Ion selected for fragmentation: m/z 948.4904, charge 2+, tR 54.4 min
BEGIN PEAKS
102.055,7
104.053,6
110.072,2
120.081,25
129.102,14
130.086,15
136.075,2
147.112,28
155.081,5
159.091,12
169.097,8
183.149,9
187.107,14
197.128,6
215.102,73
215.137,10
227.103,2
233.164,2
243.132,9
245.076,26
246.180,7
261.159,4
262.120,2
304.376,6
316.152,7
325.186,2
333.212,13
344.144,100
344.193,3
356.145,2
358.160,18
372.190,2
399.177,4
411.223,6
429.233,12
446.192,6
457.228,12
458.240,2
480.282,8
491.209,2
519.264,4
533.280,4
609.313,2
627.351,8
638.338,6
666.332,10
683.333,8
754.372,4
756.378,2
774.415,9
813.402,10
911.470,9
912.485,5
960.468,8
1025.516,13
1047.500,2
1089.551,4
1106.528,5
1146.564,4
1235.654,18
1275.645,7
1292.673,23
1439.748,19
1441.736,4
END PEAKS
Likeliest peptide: VDEIFGPINHFFFSVK - 99%
Calculated monoisotopic mass: 1894.9618 Da
Explained intensity: 77%
Cleavages seen: 13 of 15
Protein: H/ACA ribonucleoprotein complex subunit (PCOR1329_LOCUS32770, A0ABN9SUU1)
Position in protein: 68-83
Neutral mass: 1894.966 Da
Peak identities:
147.112,y1+
246.180,y2+
333.212,y3+
480.282,y4+
627.351,y5+
774.415,y6+
911.470,y7+
1025.516,y8+
1235.654,y10+
1292.673,y11+
1439.748,y12+
215.102,b2+
344.144,b3+
457.228,b4+
129.102,y1-H2O+
130.086,y1-NH3+
1275.645,y11-NH3+
187.107,a2+
316.152,a3+
429.233,a4+
155.081,GP internal
215.137,EI-CO internal
233.164,IF-CO internal
243.132,EI internal
245.076,DE internal
261.159,IF internal
325.186,PIN internal
358.160,DEI internal
399.177,NHF internal
609.313,PINHF internal
756.378,PINHFF internal
102.055,imm. E
110.072,imm. H
120.081,imm. F

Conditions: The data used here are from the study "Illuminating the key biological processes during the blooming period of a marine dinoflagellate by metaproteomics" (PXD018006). Organism of origin: Prorocentrum donghaiense. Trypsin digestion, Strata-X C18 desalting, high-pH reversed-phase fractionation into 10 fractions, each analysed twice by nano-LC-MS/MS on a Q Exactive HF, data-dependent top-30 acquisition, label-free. Conditions of this sample: material: cells (field phytoplankton); setting: coastal sea, dinoflagellate bloom area; extract: tryptic peptides, high-pH reversed-phase fraction. Digestion was done with trypsin. Setup: Q Exactive HF, HCD.